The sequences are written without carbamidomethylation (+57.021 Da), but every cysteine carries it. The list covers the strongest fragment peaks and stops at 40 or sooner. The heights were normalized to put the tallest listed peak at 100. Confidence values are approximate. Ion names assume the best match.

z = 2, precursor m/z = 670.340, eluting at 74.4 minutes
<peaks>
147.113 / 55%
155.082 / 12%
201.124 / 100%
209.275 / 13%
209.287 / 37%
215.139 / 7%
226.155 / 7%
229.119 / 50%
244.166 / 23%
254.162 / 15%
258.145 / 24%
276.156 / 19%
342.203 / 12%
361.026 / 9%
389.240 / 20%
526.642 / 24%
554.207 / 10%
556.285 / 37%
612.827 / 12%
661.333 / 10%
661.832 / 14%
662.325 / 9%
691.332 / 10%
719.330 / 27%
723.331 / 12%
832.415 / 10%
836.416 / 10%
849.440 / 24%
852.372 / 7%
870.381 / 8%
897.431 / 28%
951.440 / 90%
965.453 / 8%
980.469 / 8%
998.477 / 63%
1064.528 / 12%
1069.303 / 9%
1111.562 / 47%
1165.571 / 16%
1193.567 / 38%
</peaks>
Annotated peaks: no assignments
Top candidate: none found
Neutral mass: 1338.665 Da

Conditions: organism=Mus musculus. Proteins were cut into peptides with trypsin. Instrument used: Q Exactive HF. Fragmentation used: HCD.